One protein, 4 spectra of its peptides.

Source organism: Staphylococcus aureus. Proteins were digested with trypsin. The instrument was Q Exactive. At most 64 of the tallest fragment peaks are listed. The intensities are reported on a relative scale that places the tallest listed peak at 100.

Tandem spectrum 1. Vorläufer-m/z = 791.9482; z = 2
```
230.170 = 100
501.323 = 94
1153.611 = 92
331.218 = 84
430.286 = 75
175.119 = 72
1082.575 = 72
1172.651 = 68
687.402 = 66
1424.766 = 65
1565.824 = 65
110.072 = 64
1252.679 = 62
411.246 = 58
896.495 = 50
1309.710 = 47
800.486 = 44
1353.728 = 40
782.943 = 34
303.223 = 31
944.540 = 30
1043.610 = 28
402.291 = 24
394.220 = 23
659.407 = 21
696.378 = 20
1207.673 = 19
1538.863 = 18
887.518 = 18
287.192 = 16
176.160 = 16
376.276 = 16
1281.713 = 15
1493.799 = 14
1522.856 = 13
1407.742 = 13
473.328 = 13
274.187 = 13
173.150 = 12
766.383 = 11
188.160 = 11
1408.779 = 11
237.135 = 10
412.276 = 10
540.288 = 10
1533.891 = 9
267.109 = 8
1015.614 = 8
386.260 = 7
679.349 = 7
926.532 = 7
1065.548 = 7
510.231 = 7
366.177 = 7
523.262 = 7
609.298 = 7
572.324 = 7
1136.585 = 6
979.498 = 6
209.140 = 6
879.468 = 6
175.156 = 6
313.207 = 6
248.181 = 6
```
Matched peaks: 110.072 is imm(H), 175.119 is y1, 209.140 is internal-HV-28, 230.170 is whole tag, 237.135 is internal-HV, 267.109 is internal-EH, 274.187 is y2, 303.223 is a1, 331.218 is b1, 366.177 is internal-VEH, 394.220 is y3-17, 402.291 is a2, 411.246 is y3, 412.276 is b2-18, 430.286 is b2, 473.328 is a3, 501.323 is b3, 523.262 is y4-17, 540.288 is y4, 659.407 is a4, 679.349 is y6-17, 687.402 is b4, 696.378 is y6, 766.383 is y7-17, 782.943 is precursor-18^2, 800.486 is b5, 879.468 is y8-17, 887.518 is b6, 896.495 is y8, 926.532 is b7-18, 944.540 is b7, 1015.614 is a8, 1043.610 is b8, 1065.548 is y9-17, 1082.575 is y9, 1136.585 is y10-17, 1153.611 is y10, 1172.651 is b9, 1252.679 is y11, 1281.713 is a10, 1309.710 is b10, 1408.779 is b11
Possible peptides: {"[TMT6plex]-TVAWISGVEHVR": "99%"}

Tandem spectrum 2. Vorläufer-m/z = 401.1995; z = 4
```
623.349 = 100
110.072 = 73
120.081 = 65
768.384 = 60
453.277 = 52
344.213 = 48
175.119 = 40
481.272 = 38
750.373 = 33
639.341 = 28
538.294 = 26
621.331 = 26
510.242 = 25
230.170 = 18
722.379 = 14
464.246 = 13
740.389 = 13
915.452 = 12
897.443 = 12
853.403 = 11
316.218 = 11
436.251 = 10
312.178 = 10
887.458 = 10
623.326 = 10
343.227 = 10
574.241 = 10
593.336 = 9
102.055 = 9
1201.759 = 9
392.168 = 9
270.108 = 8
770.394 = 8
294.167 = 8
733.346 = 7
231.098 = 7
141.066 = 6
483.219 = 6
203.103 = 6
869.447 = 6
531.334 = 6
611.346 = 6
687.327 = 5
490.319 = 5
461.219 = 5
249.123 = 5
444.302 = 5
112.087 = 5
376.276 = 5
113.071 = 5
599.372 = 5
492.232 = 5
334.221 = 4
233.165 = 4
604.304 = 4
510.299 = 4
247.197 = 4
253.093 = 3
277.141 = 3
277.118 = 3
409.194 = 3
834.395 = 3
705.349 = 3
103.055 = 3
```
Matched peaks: 102.055 is imm(E), 110.072 is imm(H), 112.087 is imm(R-17), 120.081 is imm(F), 175.119 is y1, 203.103 is internal-TE-28, 230.170 is whole tag, 231.098 is internal-TE, 249.123 is internal-EF-28, 253.093 is internal-DH, 277.118 is internal-EF, 294.167 is y2-18, 312.178 is y2, 316.218 is a1, 344.213 is b1, 409.194 is y3-18, 453.277 is a2, 464.246 is b2-17, 481.272 is b2, 510.242 is y4-64, 510.299 is a3, 538.294 is b3, 574.241 is y4, 611.346 is a4, 621.331 is b4-18, 623.326 is y5-64, 639.341 is b4, 687.327 is y5, 740.389 is a5, 750.373 is b5-18, 768.384 is b5, 770.394 is y6-64, 834.395 is y6, 887.458 is a6, 897.443 is b6-18, 915.452 is b6
Possible peptides: {"[TMT6plex]-NHGTEFLM[Oxidation]DHR": "99%"}

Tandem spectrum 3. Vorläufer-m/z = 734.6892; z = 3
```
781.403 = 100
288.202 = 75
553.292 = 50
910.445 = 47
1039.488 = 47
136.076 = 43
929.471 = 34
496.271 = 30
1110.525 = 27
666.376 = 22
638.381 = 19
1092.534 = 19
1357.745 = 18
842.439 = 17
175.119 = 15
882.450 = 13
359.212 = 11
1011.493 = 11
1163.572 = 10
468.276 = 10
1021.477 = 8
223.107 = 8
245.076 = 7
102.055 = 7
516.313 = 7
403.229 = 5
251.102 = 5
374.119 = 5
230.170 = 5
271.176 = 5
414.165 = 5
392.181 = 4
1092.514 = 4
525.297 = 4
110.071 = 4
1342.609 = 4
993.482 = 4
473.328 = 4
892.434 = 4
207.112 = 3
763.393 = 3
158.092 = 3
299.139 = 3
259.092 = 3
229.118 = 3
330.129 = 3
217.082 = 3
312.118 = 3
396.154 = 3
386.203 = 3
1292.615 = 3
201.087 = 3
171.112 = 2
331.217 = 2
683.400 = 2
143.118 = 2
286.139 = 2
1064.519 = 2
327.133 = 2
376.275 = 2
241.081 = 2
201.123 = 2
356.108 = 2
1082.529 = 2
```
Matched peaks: 102.055 is imm(E), 110.071 is imm(H), 136.076 is imm(Y), 143.118 is internal-GL-28, 158.092 is y1-17, 171.112 is internal-GL, 175.119 is y1, 201.087 is internal-EA, 201.123 is internal-LD-28, 217.082 is internal-DE-28, 223.107 is internal-YS-28, 229.118 is internal-LD, 230.170 is whole tag, 241.081 is internal-EE-18, 245.076 is internal-DE, 251.102 is internal-YS, 259.092 is internal-EE, 271.176 is y2-17, 286.139 is internal-GLD, 288.202 is y2, 299.139 is internal-YY-28, 312.118 is internal-EEA-18, 327.133 is internal-YY, 330.129 is internal-EEA, 331.217 is a1, 356.108 is internal-DEE-18, 359.212 is b1, 374.119 is internal-DEE, 386.203 is y3-17, 392.181 is internal-YLD, 396.154 is internal-YSY-18, 403.229 is y3, 414.165 is internal-YSY, 468.276 is a2, 496.271 is b2, 516.313 is y4, 525.297 is a3, 553.292 is b3, 638.381 is a4, 666.376 is b4, 763.393 is b5-18, 781.403 is b5, 842.439 is y6, 882.450 is a6, 892.434 is b6-18, 910.445 is b6, 929.471 is y7, 1011.493 is a7, 1021.477 is b7-18, 1039.488 is b7, 1082.529 is a8, 1092.514 is b8-18, 1092.534 is y8, 1110.525 is b8, 1163.572 is y9, 1292.615 is y10, 1342.609 is b10-18
Possible peptides: {"[TMT6plex]-EHGLDEEAYSYYLDLR": "99%"}

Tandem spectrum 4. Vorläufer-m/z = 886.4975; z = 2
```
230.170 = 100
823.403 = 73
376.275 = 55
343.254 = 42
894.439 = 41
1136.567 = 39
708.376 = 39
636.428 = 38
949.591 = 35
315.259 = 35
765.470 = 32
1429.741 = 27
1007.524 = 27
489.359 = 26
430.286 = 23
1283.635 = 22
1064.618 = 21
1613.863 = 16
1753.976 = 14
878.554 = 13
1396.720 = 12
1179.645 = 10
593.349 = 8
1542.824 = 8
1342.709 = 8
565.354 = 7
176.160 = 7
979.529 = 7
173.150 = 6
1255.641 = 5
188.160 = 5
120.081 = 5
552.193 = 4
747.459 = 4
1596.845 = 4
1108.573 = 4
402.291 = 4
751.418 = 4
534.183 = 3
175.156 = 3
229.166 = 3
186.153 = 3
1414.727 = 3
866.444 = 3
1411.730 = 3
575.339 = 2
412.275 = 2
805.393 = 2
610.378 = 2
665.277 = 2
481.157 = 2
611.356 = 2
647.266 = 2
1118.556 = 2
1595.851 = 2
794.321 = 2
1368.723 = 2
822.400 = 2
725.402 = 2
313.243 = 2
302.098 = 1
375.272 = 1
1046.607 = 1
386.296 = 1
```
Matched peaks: 120.081 is imm(F), 230.170 is whole tag, 302.098 is internal-DDA, 315.259 is a1, 343.254 is b1, 376.275 is y1, 402.291 is a2, 412.275 is b2-18, 430.286 is b2, 481.157 is internal-SYDD, 489.359 is y2, 565.354 is a3, 575.339 is b3-18, 593.349 is b3, 636.428 is y3, 708.376 is b4, 747.459 is y4-18, 765.470 is y4, 805.393 is b5-18, 823.403 is b5, 866.444 is a6, 878.554 is y5, 894.439 is b6, 949.591 is y6, 979.529 is a7, 1007.524 is b7, 1046.607 is y7-18, 1064.618 is y7, 1108.573 is a8, 1118.556 is b8-18, 1136.567 is b8, 1179.645 is y8, 1255.641 is a9, 1283.635 is b9, 1342.709 is y9, 1368.723 is a10, 1396.720 is b10, 1411.730 is y10-18, 1429.741 is y10
Possible peptides: {"[TMT6plex]-ISYDDAIEFLK[TMT6plex]": "99%"}

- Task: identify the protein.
  Asparagine--tRNA ligase (asnS, P67571).

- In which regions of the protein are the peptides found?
  NHGTEFLMDHR (107-117), ISYDDAIEFLK (277-287), EHGLDEEAYSYYLDLR (373-388), TVAWISGVEHVR (405-416).

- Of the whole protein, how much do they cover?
  The covered part amounts to 50 of 430 residues (12%).